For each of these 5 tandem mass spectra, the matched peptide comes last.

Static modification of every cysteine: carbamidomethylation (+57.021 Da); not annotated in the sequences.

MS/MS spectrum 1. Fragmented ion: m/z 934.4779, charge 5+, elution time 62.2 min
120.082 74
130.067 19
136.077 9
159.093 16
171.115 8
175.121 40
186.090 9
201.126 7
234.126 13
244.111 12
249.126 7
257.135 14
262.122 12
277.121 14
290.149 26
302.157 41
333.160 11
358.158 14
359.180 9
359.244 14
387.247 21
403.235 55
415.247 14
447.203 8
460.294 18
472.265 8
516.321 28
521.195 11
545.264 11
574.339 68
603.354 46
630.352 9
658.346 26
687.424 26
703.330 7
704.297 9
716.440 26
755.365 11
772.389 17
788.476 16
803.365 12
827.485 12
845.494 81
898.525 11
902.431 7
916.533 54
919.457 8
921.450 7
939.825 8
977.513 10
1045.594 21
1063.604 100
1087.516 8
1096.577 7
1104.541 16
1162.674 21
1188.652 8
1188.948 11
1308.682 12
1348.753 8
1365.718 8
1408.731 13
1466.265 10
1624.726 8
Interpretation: (carb)-DPRSWNGSVEILKNWKKSGFSPVRYGQCWVFAGTLNTALR, 0.90
Formula: C211H319N61O58S | Matched intensity: 50% | Order taken from the database: D1-K16, K17-C28, A38-L39
Fragment annotation: {"1063.604": "y10", "845.494": "y8", "120.082": "Imm-F", "574.339": "y5", "916.533": "y9", "175.121": "y1", "687.424": "y6", "1162.674": "y11", "1045.594": "y10-H2O", "460.294": "y4", "788.476": "y7", "159.093": "Imm-W", "358.158": "int. WNG", "359.244": "y3", "827.485": "y8-H2O", "898.525": "y9-H2O", "977.513": "b16 2+", "186.090": "int. GQ", "136.077": "Imm-Y", "1348.753": "y12", "1096.577": "y19-NH3 2+"}

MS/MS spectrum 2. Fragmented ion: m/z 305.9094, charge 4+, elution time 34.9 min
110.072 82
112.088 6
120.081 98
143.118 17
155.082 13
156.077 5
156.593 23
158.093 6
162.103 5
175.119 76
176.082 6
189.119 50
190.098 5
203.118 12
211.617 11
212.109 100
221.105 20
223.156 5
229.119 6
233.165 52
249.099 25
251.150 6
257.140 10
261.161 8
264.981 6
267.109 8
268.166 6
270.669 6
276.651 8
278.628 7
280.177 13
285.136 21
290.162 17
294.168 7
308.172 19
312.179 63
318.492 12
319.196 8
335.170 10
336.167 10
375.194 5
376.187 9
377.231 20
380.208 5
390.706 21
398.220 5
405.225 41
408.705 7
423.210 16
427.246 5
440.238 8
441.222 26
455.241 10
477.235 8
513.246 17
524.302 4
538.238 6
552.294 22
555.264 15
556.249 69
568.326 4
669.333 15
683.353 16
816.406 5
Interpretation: PGLHFIDQ(deam)HR, 0.99
Formula: C55H81N17O15 | Matched intensity: 71% | Order taken from the database: none
Fragment annotation: {"120.081": "Imm-F", "110.072": "Imm-H", "175.119": "y1", "556.249": "y4", "312.179": "y2", "233.165": "int. FI-CO", "405.225": "b4", "441.222": "y3", "156.593": "y2 2+", "552.294": "b5", "285.136": "int. HF", "390.706": "b7 2+", "377.231": "a4", "308.172": "int. GLH", "513.246": "int. HFID", "423.210": "y3-H2O", "669.333": "y5", "155.082": "b2", "318.492": "y7 3+", "203.118": "b4 2+", "455.241": "int. GLHF", "257.140": "int. HF-CO", "335.170": "y5 2+", "376.187": "int. FID", "261.161": "int. FI", "267.109": "int. Q(deam)H", "477.235": "y7 2+", "276.651": "b5 2+", "294.168": "y2-H2O", "278.628": "y4 2+", "408.705": "y6 2+", "229.119": "int. ID", "158.093": "y1-NH3", "538.238": "y4-H2O", "268.166": "b3", "251.150": "int. LH", "112.088": "Imm-R-NH3", "223.156": "int. LH-CO", "816.406": "y6", "375.194": "y9 3+", "398.220": "int. LHF", "524.302": "a5"}

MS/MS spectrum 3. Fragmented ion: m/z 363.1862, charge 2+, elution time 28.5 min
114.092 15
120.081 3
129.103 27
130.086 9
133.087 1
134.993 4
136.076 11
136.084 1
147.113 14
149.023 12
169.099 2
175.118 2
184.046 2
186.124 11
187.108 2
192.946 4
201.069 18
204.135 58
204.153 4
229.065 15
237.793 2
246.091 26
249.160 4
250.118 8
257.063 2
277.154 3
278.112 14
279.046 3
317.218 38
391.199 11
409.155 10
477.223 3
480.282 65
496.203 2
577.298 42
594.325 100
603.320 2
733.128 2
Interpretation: MNYLGK, 0.99
Formula: C32H52N8O9S | Matched intensity: 85% | Order taken from the database: none
Fragment annotation: {"594.325": "y5", "480.282": "y4", "204.135": "y2", "577.298": "y5-NH3", "317.218": "y3", "129.103": "y1-H2O", "246.091": "b2", "229.065": "b2-NH3", "278.112": "int. NY", "147.113": "y1", "186.124": "y2-H2O", "391.199": "int. NYL", "136.076": "Imm-Y", "409.155": "b3", "130.086": "y1-NH3", "250.118": "int. NY-CO", "249.160": "int. YL-CO", "277.154": "int. YL", "187.108": "y2-NH3"}

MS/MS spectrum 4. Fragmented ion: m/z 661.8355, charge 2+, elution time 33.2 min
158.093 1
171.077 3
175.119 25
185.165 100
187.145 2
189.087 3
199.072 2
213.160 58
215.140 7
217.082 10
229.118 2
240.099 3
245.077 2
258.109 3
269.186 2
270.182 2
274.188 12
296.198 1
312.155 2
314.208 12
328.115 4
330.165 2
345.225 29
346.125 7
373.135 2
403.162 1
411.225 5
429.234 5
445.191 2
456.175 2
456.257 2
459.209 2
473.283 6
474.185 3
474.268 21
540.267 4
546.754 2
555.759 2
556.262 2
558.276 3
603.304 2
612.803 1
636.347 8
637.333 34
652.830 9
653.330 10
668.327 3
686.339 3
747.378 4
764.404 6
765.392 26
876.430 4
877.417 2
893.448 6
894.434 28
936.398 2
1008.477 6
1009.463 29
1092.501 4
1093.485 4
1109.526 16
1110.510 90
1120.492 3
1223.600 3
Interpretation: VLTDEQYQ(deam)AVR, 0.95
Formula: C57H91N15O21 | Matched intensity: 88% | Order taken from the database: none
Fragment annotation: {"185.165": "a2", "1110.510": "y9", "213.160": "b2", "637.333": "y5", "1009.463": "y8", "345.225": "y3", "894.434": "y7", "765.392": "y6", "175.119": "y1", "474.268": "y4", "314.208": "b3", "274.188": "y2", "217.082": "int. TD", "653.330": "prec-H2O 2+ 13C", "652.830": "prec-H2O 2+", "215.140": "int. LT", "346.125": "int. TDE", "429.234": "b4", "411.225": "b4-H2O", "328.115": "int. TDE-H2O", "1093.485": "y9-NH3", "540.267": "b5-H2O", "876.430": "y7-H2O", "1092.501": "y9-H2O", "474.185": "int. TDEQ", "240.099": "int. EQ-H2O", "189.087": "int. TD-CO", "258.109": "int. EQ", "1223.600": "y10", "558.276": "b5", "686.339": "b6", "668.327": "b6-H2O", "245.077": "int. DE", "199.072": "int. TD-H2O", "556.262": "y9 2+ 13C", "330.165": "int. LTD", "187.145": "int. LT-CO", "459.209": "int. LTDE", "555.759": "y9 2+", "373.135": "int. DEQ", "312.155": "int. LTD-H2O", "456.257": "y4-H2O", "546.754": "y9-H2O 2+", "296.198": "b3-H2O", "158.093": "y1-NH3"}

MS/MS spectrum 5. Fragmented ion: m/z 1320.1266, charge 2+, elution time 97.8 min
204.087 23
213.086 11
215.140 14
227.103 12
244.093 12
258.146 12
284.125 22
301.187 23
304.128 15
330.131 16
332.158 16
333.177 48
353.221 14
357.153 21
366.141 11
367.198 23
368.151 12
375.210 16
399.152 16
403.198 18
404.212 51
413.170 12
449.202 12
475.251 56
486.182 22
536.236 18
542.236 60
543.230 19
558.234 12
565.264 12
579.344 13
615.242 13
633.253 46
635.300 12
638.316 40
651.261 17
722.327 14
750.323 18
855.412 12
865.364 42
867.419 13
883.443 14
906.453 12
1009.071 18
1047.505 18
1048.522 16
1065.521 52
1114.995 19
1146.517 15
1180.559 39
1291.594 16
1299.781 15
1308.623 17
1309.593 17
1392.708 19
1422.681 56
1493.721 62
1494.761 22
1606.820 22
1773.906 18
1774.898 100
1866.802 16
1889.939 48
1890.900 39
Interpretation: DDVSSFVDPALALQ(deam)DAQDLYAAGEK, 0.99
Formula: C115H175N27O44 | Matched intensity: 58% | Order taken from the database: D1-V3, S4-F6, P9-A10, A16-L19, G23-K25
Fragment annotation: {"1774.898": "y17", "1493.721": "y14", "1422.681": "y13", "475.251": "y5", "1065.521": "y10", "404.212": "y4", "333.177": "y3", "1889.939": "y18", "633.253": "b6-H2O", "865.364": "b8", "638.316": "y6", "1180.559": "y11", "1606.820": "y15", "284.125": "int. DPA", "486.182": "b5-H2O", "750.323": "b7", "1047.505": "y10-H2O", "651.261": "b6", "1309.593": "y12", "399.152": "b4-H2O", "330.131": "b3", "1291.594": "y12-H2O", "1146.517": "b11", "353.221": "int. PALA", "449.202": "int. SFVD", "244.093": "int. QD", "258.146": "y2-H2O", "213.086": "int. DP"}

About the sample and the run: The sample was taken from Homo sapiens. Protease: trypsin. Acquired with HCD fragmentation.